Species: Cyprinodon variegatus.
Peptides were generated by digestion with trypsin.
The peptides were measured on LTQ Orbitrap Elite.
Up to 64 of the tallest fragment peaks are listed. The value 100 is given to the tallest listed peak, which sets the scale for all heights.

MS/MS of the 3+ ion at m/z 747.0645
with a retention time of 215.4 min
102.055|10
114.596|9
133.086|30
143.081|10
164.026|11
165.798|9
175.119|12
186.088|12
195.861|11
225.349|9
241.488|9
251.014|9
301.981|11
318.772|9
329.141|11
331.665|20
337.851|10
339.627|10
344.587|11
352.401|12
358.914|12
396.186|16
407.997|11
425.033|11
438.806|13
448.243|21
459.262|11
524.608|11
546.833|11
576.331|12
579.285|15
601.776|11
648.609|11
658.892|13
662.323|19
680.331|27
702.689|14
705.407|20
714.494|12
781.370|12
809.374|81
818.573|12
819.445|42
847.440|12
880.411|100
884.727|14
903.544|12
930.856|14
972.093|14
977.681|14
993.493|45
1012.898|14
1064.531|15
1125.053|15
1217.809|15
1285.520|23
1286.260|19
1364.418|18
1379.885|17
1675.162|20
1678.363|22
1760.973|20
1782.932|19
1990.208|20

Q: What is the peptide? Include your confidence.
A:
#1 [TMT6plex]-MSMTEALAAATINAAFALGR [0.99]

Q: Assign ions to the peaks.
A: 880.41 (b6), 809.37 (b5), 993.49 (b7), 819.45 (y8), 680.33 (b4), 448.24 (b2), 705.41 (y7), 662.32 (b4-H2O), 579.29 (b3), 1064.53 (b8), 175.12 (y1), 102.06 (imm(E))

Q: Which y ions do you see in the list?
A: y1, y7 and y8.

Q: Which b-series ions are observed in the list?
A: b2, b3, b4, b5, b6, b7 and b8.

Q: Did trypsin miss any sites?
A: Zero missed sites.

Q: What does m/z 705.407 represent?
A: The annotation at m/z 705.407 is y7, which stands for the last 7 residues (AAFALGR), charge 1+.